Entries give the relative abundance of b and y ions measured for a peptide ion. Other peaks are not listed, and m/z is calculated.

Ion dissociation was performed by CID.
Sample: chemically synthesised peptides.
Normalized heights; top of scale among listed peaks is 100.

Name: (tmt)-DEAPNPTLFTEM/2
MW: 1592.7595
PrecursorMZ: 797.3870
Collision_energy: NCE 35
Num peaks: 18
279.1009 3 y2
345.1971 8 b1
380.1486 12 y3
474.2397 3 b2
527.2170 55 y4
545.2769 27 b3
640.3011 5 y5
642.3297 4 b4
741.3488 6 y6
756.3726 31 b5
838.4015 16 y7
954.4730 9 b7
1049.4972 25 y9
1067.5570 100 b8
1120.5343 6 y10
1214.6255 35 b9
1249.5769 6 y11
1315.6731 17 b10

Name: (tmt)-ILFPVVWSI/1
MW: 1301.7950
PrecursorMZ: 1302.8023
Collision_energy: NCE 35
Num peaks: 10
456.3383 13 b2
504.2816 1 y4
603.4067 61 b3
700.4595 13 b4
799.5280 39 b5
847.4713 6 y7
898.5963 82 b6
960.5553 7 y8
1084.6757 87 b7
1171.7076 100 b8

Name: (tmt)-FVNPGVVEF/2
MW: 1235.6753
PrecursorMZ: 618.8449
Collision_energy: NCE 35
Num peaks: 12
295.1288 23 y2
377.2386 2 b1
394.1973 30 y3
476.3070 11 b2
493.2657 2 y4
590.3500 60 b3
647.3399 32 y6
744.4242 9 b5
761.3828 7 y7
843.4926 100 b6
942.5610 68 b7
1071.6036 5 b8

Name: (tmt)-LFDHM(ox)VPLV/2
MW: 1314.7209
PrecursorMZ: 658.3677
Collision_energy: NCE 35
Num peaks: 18
231.1703 2 y2
328.2231 40 y3
343.2543 2 b1
371.7079 5 b4++
413.7100 3 y7++
427.2915 5 y4
445.2256 35 b5++
487.2442 1 y8++
494.7598 42 b6++
543.2862 9 b7++
574.3269 1 y5
599.8282 43 b8++
605.3496 8 b3
711.3858 2 y6
742.4086 8 b4
889.4440 11 b5
973.4811 2 y8
988.5123 100 b6

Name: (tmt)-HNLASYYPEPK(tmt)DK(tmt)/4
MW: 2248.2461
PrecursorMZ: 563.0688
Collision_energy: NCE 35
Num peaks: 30
241.1397 2 b2++
283.5251 5 y3+++
297.6817 7 b3++
315.8760 1 y4+++
333.2003 9 b4++
367.2291 7 b1
376.2757 6 y1
391.2411 28 y6+++
445.5955 13 y7+++
458.2479 16 b6++
473.3103 19 y4++
481.2720 2 b2
499.9500 2 y8+++
528.9606 5 y9+++
537.8316 3 y5++
539.7796 47 b7++
552.6397 2 y10+++
586.3580 100 y6++
586.9908 72 b11+++
588.3060 2 b8++
594.3561 2 b3
652.8273 4 b9++
665.3932 4 b4
667.8896 23 y7++
749.4213 7 y8++
752.4252 2 b5
792.9373 16 y9++
828.4559 7 y10++
915.4886 7 b6
1078.5519 4 b7

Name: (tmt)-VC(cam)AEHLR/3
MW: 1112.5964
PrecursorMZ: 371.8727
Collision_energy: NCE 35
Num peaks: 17
144.6051 1 y2++
175.1190 49 y1
213.1346 38 y3++
277.6559 5 y4++
288.2030 48 y2
313.1745 17 y5++
329.2386 37 b1
393.1898 9 y6++
413.7076 49 b5++
425.2619 100 y3
470.2496 37 b6++
489.2693 38 b2
554.3045 26 y4
560.3064 44 b3
625.3416 8 y5
689.3490 26 b4
785.3723 2 y6

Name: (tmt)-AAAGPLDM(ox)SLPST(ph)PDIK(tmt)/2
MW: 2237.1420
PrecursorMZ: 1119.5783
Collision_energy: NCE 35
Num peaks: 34
372.2444 5 b2
376.2757 21 y1
443.2816 8 b3
489.3598 48 y2
500.3030 6 b4
597.3558 1 b5
604.3867 3 y3
633.8308 2 y9++
701.4395 100 y4
707.3485 1 y10++
710.4398 6 b6
825.4668 52 b7
869.9304 3 y13++
882.4535 3 y5
898.4412 2 y14++
933.9597 4 y15++
969.4855 8 y6
972.5022 9 b8
1059.5342 12 b9
1066.5383 39 y7
1172.6183 56 b10
1179.6223 2 y8
1266.6544 2 y9
1269.6710 3 b11
1356.7031 3 b12
1413.6898 13 y10
1528.7168 1 y11
1537.7170 2 b13
1634.7699 4 b14
1738.8535 2 y13
1749.7968 9 b15
1795.8750 2 y14
1862.8809 7 b16
1866.9121 1 y15

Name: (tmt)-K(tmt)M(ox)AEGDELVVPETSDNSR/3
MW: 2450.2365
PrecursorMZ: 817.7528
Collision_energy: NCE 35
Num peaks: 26
376.1939 7 y3
453.2016 8 y8++
467.7752 4 b4++
502.7358 2 y9++
553.7994 21 b6++
578.2529 2 y5
587.4281 2 b1
618.3207 27 b7++
674.8628 34 b8++
679.3005 13 y6
724.3970 86 b9++
773.9312 78 b10++
808.3431 1 y7
886.9789 4 b12++
905.3959 100 y8
1004.4644 29 y9
1038.5322 5 b15++
1103.5327 13 y10
1106.5917 1 b6
1139.0697 1 b17++
1216.6168 4 y11
1345.6594 8 y12
1348.7183 1 b8
1447.7867 2 b9
1517.7078 1 y14
1546.8551 3 b10

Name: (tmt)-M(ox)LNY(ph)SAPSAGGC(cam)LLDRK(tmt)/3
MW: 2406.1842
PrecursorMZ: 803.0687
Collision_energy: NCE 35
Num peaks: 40
266.6920 94 y2++
324.2055 5 y3++
376.2757 24 y1
377.2056 18 b1
380.7476 3 y4++
437.2896 5 y5++
490.2897 9 b2
517.3049 9 y6++
532.3768 14 y2
545.8157 14 y7++
574.3264 31 y8++
604.3326 7 b3
609.8450 18 y9++
647.4038 10 y3
653.3610 3 y10++
701.8873 100 y11++
737.4059 27 y12++
760.4879 19 y4
780.9219 11 y13++
847.3622 7 b4
873.5719 4 y5
902.4368 17 y14++
934.3943 5 b5
959.4582 22 y15++
1005.4314 31 b6
1016.0002 65 y16++
1033.6025 3 y6
1090.6240 8 y7
1102.4841 5 b7
1147.6455 7 y8
1189.5162 2 b8
1218.6826 2 y9
1260.5533 3 b9
1305.7146 1 y10
1317.5748 4 b10
1374.5962 2 b11
1402.7675 4 y11
1473.8046 1 y12
1560.8365 1 y13
1875.8219 17 b15

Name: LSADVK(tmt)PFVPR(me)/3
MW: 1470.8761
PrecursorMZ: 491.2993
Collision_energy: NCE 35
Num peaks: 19
189.1346 2 y1
201.1234 2 b2
286.1874 3 y2
315.1921 22 y5++
385.2558 3 y3
387.1874 3 b4
422.2605 73 b6++
470.7869 8 b7++
486.2558 1 b5
532.3242 3 y4
543.3553 7 y7++
544.3211 3 b8++
593.8553 4 b9++
600.8687 8 y8++
629.3770 100 y5
636.3873 21 y9++
642.3817 3 b10++
679.9033 7 y10++
843.5137 6 b6